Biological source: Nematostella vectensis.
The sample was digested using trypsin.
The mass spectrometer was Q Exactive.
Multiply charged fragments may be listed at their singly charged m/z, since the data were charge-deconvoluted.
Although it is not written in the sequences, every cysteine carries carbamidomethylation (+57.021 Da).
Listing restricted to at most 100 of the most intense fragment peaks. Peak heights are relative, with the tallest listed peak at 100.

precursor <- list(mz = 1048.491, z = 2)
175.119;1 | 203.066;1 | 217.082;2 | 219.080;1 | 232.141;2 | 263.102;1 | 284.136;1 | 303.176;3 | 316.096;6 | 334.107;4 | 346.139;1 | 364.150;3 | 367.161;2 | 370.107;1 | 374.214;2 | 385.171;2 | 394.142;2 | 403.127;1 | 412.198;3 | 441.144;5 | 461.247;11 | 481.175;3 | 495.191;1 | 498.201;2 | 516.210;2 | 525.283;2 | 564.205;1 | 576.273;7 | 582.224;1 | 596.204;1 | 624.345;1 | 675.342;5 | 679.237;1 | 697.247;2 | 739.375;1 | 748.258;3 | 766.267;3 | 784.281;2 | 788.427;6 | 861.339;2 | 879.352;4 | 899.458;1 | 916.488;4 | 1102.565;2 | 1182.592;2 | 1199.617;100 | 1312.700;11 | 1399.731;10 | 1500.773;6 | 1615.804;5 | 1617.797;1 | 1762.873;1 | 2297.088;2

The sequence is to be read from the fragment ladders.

Converting the precursor at m/z 1048.491 (2+) to neutral mass gives 2094.967 Da.

y series, C-terminal residue first, counted from water plus a proton (19.018):
y1 175.119: +156.101 = R
y2 232.141: +57.022 = G
y3 303.176: +71.035 = A
y4 374.214: +71.038 = A
y5 461.247: +87.033 = S
y6 576.273: +115.026 = D
y7 675.342: +99.069 = V
y8 788.427: +113.085 = L/I
y9 916.488: +128.061 = Q
y10 1102.565: +186.077 = W
y11 1199.617: +97.052 = P
y12 1312.700: +113.083 = L/I
y13 1399.731: +87.031 = S
y14 1500.773: +101.042 = T
y15 1615.804: +115.031 = D
y16 1762.873: +147.069 = F
Gap between the last y ion and the whole peptide (MH+): 333.10 = maybe M(+15.99) + W; order not shown

b series from the N-terminal end, starting value H+ (1.007):
b2 203.066: +202.059 = maybe A + M, or D + S; order not shown
b3 334.107: +131.041 = M
b4 481.175: +147.068 = F
b5 596.204: +115.029 = D
b6 697.247: +101.043 = T
b7 784.281: +87.034 = S

Reading, N- to C-terminus: <202.059>MFDTSLPWQLVDSAAGR (unresolved stretches are given as masses). I and L are not distinguished.

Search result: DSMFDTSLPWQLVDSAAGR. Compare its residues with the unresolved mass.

DS accounts for the 202.059 gap (calc. 202.059).
The whole peptide comes to 2094.968 Da, against 2094.967 measured.

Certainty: almost certain, 99%
Explained peaks: {"1199.62": "y11", "461.25": "y5", "1312.70": "y12", "1399.73": "y13", "576.27": "y6", "316.10": "b3-H2O", "1500.77": "y14", "788.43": "y8", "1615.80": "y15", "675.34": "y7", "879.35": "b8-H2O", "916.49": "y9", "334.11": "b3", "412.20": "int. PWQ", "303.18": "y3", "766.27": "b7-H2O", "364.15": "int. FDT", "481.18": "b4", "394.14": "int. MFD", "1182.59": "y11-NH3", "232.14": "y2", "697.25": "b6", "784.28": "b7", "525.28": "int. LPWQ", "1102.57": "y10", "374.21": "y4", "217.08": "int. DT", "596.20": "b5", "346.14": "int. FDT-H2O", "203.07": "b2", "1762.87": "y16", "739.38": "int. PWQLVD", "263.10": "int. FD", "679.24": "b6-H2O", "495.19": "int. MFDT", "175.12": "y1", "899.46": "y9-NH3", "219.08": "int. SM"}